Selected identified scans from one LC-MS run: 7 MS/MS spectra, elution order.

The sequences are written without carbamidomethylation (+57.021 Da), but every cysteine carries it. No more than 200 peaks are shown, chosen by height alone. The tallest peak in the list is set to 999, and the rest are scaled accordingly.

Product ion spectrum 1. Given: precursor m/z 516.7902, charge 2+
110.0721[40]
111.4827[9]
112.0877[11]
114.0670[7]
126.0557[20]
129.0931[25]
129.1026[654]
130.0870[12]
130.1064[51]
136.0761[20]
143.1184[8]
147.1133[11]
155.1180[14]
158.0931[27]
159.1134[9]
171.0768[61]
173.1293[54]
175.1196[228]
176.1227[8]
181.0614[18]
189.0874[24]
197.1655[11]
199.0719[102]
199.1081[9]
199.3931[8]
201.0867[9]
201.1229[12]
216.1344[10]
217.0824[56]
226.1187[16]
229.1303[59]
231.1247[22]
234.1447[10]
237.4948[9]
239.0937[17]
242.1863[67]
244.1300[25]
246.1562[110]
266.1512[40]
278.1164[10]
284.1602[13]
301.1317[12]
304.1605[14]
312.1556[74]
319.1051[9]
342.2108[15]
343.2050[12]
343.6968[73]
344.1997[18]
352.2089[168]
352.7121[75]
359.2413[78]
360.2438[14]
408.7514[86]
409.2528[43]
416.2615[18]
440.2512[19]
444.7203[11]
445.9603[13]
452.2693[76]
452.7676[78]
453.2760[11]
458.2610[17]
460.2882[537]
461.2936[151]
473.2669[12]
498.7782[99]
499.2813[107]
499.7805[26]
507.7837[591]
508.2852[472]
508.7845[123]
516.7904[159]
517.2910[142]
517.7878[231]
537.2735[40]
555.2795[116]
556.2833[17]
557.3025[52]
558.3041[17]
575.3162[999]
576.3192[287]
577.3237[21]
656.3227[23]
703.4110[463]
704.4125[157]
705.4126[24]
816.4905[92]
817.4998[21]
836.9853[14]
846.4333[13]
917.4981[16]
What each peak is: 175.1196 y1; 246.1562 y2; 359.2413 y3; 460.2882 y4; 575.3162 y5; 703.4110 y6; 352.2089 y6^2; 816.4905 y7; 408.7514 y7^2; 452.2693 y8^2; 217.0824 b2; 458.2610 b4; 158.0931 y1-NH3; 229.1303 y2-NH3; 342.2108 y3-NH3; 557.3025 y5-H2O; 343.2050 y6-H2O^2; 343.6968 y6-NH3^2; 199.0719 b2-H2O; 312.1556 b3-H2O; 440.2512 b4-H2O; 555.2795 b5-H2O; 656.3227 b6-H2O; 189.0874 a2; 507.7837 precursor-H2O^2; 516.7904 precursor^2; 173.1293 int(SL-CO); 201.1229 int(SL); 216.1344 int(KD-CO); 242.1863 int(LK); 244.1300 int(KD); 112.0877 immonium R-NH3; 176.1227 y1 iso1; 344.1997 y6-NH3^2 iso1; 352.7121 y6^2 iso1; 360.2438 y3 iso1; 409.2528 y7^2 iso1; 452.7676 y8^2 iso1; 461.2936 y4 iso1; 508.2852 precursor-H2O^2 iso1; 508.7845 precursor-H2O^2 iso2; 517.2910 precursor^2 iso1; 556.2833 b5-H2O iso1; 558.3041 y5-H2O iso1; 576.3192 y5 iso1; 577.3237 y5 iso2; 704.4125 y6 iso1; 705.4126 y6 iso2; 817.4998 y7 iso1
Proposed peptides: {"ESLKDTIAR": "high"}

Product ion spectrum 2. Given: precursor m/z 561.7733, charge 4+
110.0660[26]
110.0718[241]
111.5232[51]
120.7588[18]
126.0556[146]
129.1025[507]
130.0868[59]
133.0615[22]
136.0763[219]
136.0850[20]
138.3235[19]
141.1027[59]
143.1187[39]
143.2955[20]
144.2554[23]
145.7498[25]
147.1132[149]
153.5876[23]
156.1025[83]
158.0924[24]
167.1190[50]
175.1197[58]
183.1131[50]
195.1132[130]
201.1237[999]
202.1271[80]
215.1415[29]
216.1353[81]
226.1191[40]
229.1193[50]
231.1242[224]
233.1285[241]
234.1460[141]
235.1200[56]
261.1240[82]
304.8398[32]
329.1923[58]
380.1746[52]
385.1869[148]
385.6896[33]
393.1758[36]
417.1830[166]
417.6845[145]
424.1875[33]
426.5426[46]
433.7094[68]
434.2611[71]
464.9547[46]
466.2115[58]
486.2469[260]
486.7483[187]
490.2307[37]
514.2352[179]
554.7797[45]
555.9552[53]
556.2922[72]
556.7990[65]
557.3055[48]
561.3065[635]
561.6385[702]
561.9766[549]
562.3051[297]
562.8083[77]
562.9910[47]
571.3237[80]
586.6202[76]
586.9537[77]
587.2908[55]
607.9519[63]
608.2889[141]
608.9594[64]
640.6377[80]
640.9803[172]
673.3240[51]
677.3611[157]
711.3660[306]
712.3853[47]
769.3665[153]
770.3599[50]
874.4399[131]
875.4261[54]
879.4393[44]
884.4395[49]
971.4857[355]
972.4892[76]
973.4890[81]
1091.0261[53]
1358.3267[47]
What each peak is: 147.1132 y1; 234.1460 y2; 434.2611 y4; 711.3660 y6; 874.4399 y7; 971.4857 y8; 486.2469 y8^2; 554.7797 y9^2; 607.9519 y15^3; 229.1193 b2; 129.1025 y1-H2O; 130.0868 y1-NH3; 216.1353 y2-H2O; 201.1237 a2; 167.1190 int(PP-CO); 195.1132 int(PP); 233.1285 int(PY-CO); 235.1200 int(HP); 261.1240 int(PY); 424.1875 int(PYY); 110.0718 immonium H; 136.0763 immonium Y; 202.1271 a2 iso1; 486.7483 y8^2 iso1; 972.4892 y8 iso1; 973.4890 y8 iso2
Proposed peptides: {"DIPPPPM[Oxidation]DEKHPYYNSISK": "high"}

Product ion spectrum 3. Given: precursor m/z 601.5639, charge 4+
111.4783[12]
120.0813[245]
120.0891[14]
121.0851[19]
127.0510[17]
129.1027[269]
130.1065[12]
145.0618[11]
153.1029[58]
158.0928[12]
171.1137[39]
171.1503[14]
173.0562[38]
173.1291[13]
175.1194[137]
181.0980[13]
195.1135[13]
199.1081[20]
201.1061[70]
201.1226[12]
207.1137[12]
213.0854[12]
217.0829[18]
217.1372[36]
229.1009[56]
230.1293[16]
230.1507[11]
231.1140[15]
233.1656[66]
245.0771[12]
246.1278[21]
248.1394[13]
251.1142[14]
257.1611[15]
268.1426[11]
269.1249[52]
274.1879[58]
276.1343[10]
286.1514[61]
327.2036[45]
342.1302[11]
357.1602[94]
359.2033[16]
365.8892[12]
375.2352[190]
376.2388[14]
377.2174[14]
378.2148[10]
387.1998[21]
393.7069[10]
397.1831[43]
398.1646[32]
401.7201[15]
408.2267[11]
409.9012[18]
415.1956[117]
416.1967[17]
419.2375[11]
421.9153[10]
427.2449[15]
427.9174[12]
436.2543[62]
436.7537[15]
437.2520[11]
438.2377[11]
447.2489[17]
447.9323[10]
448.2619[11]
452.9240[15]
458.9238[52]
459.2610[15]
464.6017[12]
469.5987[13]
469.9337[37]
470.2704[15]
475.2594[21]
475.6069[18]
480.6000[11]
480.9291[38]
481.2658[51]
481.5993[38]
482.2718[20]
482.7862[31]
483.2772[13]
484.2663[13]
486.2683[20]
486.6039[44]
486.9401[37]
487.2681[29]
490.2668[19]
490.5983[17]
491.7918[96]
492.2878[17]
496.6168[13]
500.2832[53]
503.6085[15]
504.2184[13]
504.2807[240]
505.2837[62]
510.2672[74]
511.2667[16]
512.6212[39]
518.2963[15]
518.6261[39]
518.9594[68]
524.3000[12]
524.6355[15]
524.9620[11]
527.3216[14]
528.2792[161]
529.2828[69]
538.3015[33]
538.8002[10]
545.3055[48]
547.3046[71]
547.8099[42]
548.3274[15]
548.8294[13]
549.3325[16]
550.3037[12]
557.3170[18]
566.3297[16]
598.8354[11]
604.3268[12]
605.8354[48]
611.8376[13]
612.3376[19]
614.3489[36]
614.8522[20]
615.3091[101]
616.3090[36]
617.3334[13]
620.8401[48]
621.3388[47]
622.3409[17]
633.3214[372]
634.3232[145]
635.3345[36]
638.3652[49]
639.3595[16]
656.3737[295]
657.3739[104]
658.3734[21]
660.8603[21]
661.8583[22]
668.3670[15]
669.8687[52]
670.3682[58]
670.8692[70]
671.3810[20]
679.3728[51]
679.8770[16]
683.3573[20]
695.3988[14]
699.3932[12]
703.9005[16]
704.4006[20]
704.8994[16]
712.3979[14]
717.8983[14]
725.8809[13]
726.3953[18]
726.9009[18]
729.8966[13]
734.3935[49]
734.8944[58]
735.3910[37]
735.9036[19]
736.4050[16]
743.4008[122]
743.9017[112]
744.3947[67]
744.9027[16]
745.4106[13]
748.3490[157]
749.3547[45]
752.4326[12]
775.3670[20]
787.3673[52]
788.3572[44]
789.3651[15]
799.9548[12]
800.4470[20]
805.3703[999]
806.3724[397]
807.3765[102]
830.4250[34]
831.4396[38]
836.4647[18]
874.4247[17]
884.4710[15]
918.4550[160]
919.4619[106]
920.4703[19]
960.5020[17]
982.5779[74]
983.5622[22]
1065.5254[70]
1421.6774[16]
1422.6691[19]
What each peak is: 175.1194 y1; 274.1879 y2; 375.2352 y3; 504.2807 y4; 633.3214 y5; 748.3490 y6; 805.3703 y7; 918.4550 y8; 1065.5254 y9; 1421.6774 y12; 286.1514 b2; 415.1956 b3; 528.2792 b4; 656.3737 b5; 377.2174 b6^2; 982.5779 b8; 491.7918 b8^2; 605.8354 b10^2; 669.8687 b11^2; 743.4008 b12^2; 158.0928 y1-NH3; 257.1611 y2-NH3; 486.2683 y4-H2O; 615.3091 y5-H2O; 787.3673 y7-H2O; 268.1426 b2-H2O; 269.1249 b2-NH3; 397.1831 b3-H2O; 398.1646 b3-NH3; 510.2672 b4-H2O; 638.3652 b5-H2O; 836.4647 b7-H2O; 482.7862 b8-H2O^2; 660.8603 b11-H2O^2; 734.3935 b12-H2O^2; 387.1998 a3; 500.2832 a4; 145.0618 int(GD-CO); 171.1137 int(LG); 173.0562 int(GD); 173.1291 int(TV-CO); 181.0980 int(PT-H2O); 199.1081 int(PT); 201.1061 int(PM-CO); 201.1226 int(TV); 217.0829 int(DE-CO); 229.1009 int(PM); 230.1507 int(TK); 245.0771 int(DE); 248.1394 int(QF-CO); 276.1343 int(QF); 327.2036 int(KPT); 357.1602 int(PMQ); 683.3573 int(PTKPMQ); 120.0813 immonium F; 121.0851 immonium F iso1; 376.2388 y3 iso1; 416.1967 b3 iso1; 505.2837 y4 iso1; 511.2667 b4-H2O iso1; 529.2828 b4 iso1; 616.3090 y5-H2O iso1; 634.3232 y5 iso1; 657.3739 b5 iso1; 658.3734 b5 iso2; 670.3682 b11^2 iso1; 670.8692 b11^2 iso2; 734.8944 b12-H2O^2 iso1; 735.3910 b12-H2O^2 iso2; 743.9017 b12^2 iso1; 749.3547 y6 iso1; 806.3724 y7 iso1; 807.3765 y7 iso2; 919.4619 y8 iso1; 920.4703 y8 iso2; 1422.6691 y12 iso1
Proposed peptides: {"[Carbamyl]-NKELKPTKPMQFLGDEETVR": "high"}

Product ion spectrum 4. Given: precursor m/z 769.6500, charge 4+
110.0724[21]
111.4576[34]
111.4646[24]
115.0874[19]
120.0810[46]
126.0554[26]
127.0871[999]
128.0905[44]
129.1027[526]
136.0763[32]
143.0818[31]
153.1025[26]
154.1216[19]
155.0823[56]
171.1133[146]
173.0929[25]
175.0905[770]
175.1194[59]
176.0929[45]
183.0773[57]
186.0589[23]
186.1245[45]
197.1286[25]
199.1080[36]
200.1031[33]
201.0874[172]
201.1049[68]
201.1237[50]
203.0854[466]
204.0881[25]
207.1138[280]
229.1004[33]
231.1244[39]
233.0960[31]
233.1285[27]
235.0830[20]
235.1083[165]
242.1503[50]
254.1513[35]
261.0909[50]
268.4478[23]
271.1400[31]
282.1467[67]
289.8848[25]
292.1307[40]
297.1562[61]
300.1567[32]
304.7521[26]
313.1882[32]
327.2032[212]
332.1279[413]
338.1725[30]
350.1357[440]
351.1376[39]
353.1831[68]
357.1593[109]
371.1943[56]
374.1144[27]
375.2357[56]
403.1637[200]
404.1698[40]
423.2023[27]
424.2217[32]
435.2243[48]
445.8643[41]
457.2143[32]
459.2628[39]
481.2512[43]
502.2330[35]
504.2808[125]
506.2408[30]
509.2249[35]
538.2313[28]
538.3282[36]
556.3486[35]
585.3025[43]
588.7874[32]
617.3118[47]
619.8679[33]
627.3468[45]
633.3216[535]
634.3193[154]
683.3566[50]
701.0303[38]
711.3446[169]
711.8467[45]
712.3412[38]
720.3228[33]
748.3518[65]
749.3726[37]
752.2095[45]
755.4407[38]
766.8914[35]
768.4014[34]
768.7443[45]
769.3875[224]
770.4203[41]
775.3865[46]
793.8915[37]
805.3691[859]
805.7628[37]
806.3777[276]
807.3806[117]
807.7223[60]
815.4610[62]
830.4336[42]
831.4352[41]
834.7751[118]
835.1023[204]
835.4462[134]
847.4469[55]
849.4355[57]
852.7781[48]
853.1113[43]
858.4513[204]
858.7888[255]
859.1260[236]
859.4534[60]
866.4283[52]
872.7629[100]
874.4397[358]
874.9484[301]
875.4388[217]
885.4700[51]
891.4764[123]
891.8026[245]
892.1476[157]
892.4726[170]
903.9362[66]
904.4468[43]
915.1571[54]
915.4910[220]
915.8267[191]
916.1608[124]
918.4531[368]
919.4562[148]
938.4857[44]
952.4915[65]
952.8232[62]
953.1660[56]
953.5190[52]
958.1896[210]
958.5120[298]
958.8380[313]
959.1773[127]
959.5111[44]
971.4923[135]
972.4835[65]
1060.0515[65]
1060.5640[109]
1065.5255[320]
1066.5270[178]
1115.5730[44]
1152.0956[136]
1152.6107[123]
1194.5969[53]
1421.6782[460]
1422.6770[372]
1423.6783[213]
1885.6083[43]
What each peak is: 175.1194 y1; 375.2357 y3; 504.2808 y4; 633.3216 y5; 748.3518 y6; 805.3691 y7; 918.4531 y8; 1065.5255 y9; 1421.6782 y12; 711.3446 y12^2; 775.3865 y13^2; 874.4397 y15^2; 938.4857 y16^2; 830.4336 b7; 588.7874 y10-NH3^2; 327.2032 int(KPT); 357.1593 int(PMQ); 617.3118 int(PMQFL); 683.3566 int(PTKPMQ); 120.0810 immonium F; 136.0763 immonium Y; 634.3193 y5 iso1; 711.8467 y12^2 iso1; 806.3777 y7 iso1; 807.3806 y7 iso2; 831.4352 b7 iso1; 874.9484 y15^2 iso1; 919.4562 y8 iso1; 1066.5270 y9 iso1; 1422.6770 y12 iso1; 1423.6783 y12 iso2
Proposed peptides: {"PIVYELN[Deamidated]KELKPTKPMQFLGDEETVR": "fairly high"}

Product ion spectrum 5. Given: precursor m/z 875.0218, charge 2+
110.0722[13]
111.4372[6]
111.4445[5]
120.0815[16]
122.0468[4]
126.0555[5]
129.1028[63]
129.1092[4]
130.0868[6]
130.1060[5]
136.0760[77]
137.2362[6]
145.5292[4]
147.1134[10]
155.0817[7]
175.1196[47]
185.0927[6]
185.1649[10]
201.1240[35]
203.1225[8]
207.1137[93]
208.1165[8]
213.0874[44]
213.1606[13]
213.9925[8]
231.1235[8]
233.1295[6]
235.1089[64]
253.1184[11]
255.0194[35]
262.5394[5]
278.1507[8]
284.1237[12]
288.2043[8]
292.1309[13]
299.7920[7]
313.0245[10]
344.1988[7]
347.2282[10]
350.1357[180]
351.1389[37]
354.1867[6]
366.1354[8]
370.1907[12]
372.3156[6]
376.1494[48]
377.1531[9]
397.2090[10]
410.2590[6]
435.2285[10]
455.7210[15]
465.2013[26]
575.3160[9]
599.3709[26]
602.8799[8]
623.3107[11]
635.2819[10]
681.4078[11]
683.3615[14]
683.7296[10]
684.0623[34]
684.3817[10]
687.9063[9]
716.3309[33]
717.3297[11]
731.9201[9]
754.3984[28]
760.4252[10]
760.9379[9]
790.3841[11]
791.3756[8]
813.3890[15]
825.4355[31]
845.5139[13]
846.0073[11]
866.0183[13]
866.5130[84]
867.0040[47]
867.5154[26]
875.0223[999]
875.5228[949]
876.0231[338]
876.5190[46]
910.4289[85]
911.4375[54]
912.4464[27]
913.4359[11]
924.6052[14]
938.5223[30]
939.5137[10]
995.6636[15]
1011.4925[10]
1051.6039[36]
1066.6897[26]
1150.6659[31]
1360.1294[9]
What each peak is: 175.1196 y1; 288.2043 y2; 683.3615 y6; 754.3984 y7; 825.4355 y8; 938.5223 y9; 1051.6039 y10; 1150.6659 y11; 599.3709 b5; 924.6052 b8; 687.9063 b13^2; 681.4078 b6-NH3; 866.0183 precursor-H2O^2; 866.5130 precursor-NH3^2; 875.0223 precursor^2; 110.0722 immonium H; 875.5228 precursor^2 iso1; 876.0231 precursor^2 iso2; 876.5190 precursor^2 iso3
Proposed peptides: {"KEGKRVLIAAHGNSLR": "high"}

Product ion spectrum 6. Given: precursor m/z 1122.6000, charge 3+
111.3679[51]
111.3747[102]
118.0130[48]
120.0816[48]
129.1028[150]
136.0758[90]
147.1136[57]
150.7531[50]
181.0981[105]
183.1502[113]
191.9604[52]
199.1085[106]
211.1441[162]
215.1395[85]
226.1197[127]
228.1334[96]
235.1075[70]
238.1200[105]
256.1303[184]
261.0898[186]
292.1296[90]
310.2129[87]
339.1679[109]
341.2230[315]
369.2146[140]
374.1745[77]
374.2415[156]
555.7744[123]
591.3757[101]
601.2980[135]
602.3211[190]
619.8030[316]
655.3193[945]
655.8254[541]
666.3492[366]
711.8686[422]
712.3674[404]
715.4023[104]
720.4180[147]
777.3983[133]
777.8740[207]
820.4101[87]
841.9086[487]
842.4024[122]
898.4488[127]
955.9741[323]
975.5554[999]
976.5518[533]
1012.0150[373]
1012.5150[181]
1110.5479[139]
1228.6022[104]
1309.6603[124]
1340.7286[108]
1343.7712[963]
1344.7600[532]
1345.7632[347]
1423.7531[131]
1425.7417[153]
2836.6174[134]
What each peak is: 147.1136 y1; 374.2415 y3; 666.3492 y5; 975.5554 y8; 1343.7712 y12; 1110.5479 b10; 555.7744 b10^2; 619.8030 b11^2; 1309.6603 b12; 655.3193 b12^2; 711.8686 b13^2; 777.3983 b14^2; 841.9086 b15^2; 898.4488 b16^2; 1012.0150 b18^2; 129.1028 y1-H2O; 720.4180 y13-NH3^2; 1423.7531 b26-NH3^2; 181.0981 int(PT-H2O); 199.1085 int(PT); 211.1441 int(LP); 228.1334 int(LN); 261.0898 int(ME); 310.2129 int(PIV); 374.1745 int(IME); 715.4023 int(PIVYEL); 136.0758 immonium Y; 655.8254 b12^2 iso1; 712.3674 b13^2 iso1; 976.5518 y8 iso1; 1012.5150 b18^2 iso1
Proposed peptides: {"IVKHLEGMSDQAIMELNLPTGIPIVYELNK": "fairly high"}

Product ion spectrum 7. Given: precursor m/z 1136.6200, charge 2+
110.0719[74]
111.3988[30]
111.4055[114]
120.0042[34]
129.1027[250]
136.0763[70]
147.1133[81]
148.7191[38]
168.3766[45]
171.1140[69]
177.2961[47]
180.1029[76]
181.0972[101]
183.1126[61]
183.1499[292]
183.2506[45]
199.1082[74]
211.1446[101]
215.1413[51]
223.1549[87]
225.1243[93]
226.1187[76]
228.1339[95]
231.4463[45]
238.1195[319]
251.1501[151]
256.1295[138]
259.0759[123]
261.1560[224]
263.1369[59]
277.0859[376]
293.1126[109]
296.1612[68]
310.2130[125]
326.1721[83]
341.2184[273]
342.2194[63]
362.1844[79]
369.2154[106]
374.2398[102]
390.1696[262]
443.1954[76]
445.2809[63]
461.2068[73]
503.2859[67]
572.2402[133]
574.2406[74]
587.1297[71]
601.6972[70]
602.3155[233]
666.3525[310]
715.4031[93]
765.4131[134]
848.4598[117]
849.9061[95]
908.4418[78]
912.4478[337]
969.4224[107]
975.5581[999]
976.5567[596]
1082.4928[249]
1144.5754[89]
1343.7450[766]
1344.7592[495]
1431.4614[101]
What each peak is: 147.1133 y1; 261.1560 y2; 374.2398 y3; 503.2859 y4; 666.3525 y5; 765.4131 y6; 975.5581 y8; 1343.7450 y12; 129.1027 y1-H2O; 296.1612 b3-NH3; 443.1954 b4-NH3; 572.2402 b5-NH3; 912.4478 b8-NH3; 238.1195 int(PTG-H2O); 256.1295 int(PTG); 310.2130 int(PIV); 341.2184 int(LNL); 369.2154 int(LPTG); 390.1696 int(IM[Oxidation]E); 461.2068 int(AIM[Oxidation]E); 602.3155 int(PIVYE); 715.4031 int(PIVYEL); 136.0763 immonium Y; 342.2194 int(LNL) iso1; 976.5567 y8 iso1; 1344.7592 y12 iso1
Proposed peptides: {"QAIM[Oxidation]ELNLPTGIPIVYELNK": "fairly high"}

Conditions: The sample is from Homo sapiens. Fragmentation | HCD.